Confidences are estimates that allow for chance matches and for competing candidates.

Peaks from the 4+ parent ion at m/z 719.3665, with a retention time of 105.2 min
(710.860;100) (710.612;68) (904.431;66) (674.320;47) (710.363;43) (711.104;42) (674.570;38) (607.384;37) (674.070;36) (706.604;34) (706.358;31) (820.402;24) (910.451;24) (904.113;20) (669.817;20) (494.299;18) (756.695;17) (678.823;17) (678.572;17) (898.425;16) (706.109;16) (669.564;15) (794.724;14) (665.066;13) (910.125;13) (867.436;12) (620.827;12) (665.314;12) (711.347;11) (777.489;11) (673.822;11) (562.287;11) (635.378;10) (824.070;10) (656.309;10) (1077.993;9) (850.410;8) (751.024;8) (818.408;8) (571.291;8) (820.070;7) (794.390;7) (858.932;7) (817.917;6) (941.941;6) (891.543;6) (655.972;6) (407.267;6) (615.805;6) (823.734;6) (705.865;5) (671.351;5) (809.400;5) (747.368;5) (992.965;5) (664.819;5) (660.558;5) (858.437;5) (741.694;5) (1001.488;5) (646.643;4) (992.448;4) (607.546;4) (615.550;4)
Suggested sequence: KIEPELEGSSAVTS[+27.9949]HDSSTNGLISFIK
Probability correct: 15%
Not ruled out: KIEPELEGSSAVTSHDS[+27.9949]STNGLISFIK - 15%; KIEPELEGSSAVT[+27.9949]SHDSSTNGLISFIK - 5%
Precursor neutral mass: 2873.437 Da
Explained peaks for the leading candidate: y3 at 407.267 | y4 at 494.299 | b11-H2O²⁺ at 562.287 | b11²⁺ at 571.291 | y5 at 607.384 | b12²⁺ at 620.827 | b13²⁺ at 671.351 | b22³⁺ at 756.695 | y7 at 777.489 | b23³⁺ at 794.390 | b23³⁺ isotope at 794.724 | y15-NH3²⁺ at 809.400 | y16-H2O²⁺ at 858.437 | y16-NH3²⁺ at 858.932 | y16²⁺ at 867.436 | b17²⁺ at 898.425 | b26³⁺ at 910.125 | b26³⁺ isotope at 910.451 | b18²⁺ at 941.941 | b21²⁺ at 1077.993

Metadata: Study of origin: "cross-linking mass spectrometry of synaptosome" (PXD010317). Taxonomy: Mus musculus. Sample details: run type: fraction series; strain: C57BL/6; material: cerebellum; extract: synaptosome fraction; treatment: DSSO cross-linking; fraction: SCX fraction 17. Cleavage enzyme: trypsin. Spectra were acquired by CID fragmentation; the instrument was LTQ Orbitrap Elite.